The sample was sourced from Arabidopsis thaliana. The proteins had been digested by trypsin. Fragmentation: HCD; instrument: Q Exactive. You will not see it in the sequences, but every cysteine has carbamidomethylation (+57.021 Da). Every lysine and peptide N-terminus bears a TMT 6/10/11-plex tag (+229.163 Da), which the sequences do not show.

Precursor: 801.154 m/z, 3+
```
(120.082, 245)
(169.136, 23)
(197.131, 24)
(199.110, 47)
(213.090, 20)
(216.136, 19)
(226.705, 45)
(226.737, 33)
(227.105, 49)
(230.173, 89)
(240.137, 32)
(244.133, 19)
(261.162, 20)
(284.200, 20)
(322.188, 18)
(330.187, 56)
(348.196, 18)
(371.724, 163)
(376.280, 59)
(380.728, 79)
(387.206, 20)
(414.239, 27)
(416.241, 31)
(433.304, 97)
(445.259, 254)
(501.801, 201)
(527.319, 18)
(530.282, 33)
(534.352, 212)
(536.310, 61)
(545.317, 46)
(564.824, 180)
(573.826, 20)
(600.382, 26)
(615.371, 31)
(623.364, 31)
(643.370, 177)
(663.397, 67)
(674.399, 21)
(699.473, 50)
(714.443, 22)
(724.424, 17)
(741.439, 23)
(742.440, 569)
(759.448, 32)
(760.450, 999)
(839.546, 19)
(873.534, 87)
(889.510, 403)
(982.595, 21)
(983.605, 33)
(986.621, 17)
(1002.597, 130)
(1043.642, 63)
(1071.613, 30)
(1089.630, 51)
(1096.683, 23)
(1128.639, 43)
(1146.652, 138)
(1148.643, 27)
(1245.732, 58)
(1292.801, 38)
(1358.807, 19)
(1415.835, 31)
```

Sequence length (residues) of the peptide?
Length: 19 residues.

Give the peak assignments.
y5 760.450, b5 742.440, b6 889.510, immonium F 120.082, y3 534.352, b4 643.370, y5-H2O++ 371.724, b9 1146.652, b7 1002.597, y2 433.304, whole tag 230.173, y6 873.534, y5++ 380.728, y4 663.397, y8 1043.642, y1 376.280, b10 1245.732, internal FLS-H2O 330.187, b8 1089.630, internal PE 227.105, internal PE-CO 199.110, b9-H2O 1128.639, b3 530.282, a4 615.371, b12 1415.835, b2 416.241, b8-H2O 1071.613, a5 714.443, internal LGL 284.200, internal FL 261.162, internal SGV 244.133, b11 1358.807, internal FLS 348.196, y7 986.621, b5-H2O 724.424

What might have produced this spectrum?
AN[Deamidated]NLVFLSGVLGLIPETGK, 0.90; else ANN[Deamidated]LVFLSGVLGLIPETGK, 0.05
The site of the modification is ambiguous.

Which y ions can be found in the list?
y1, y2, y3, y4, y5, y6, y7 and y8.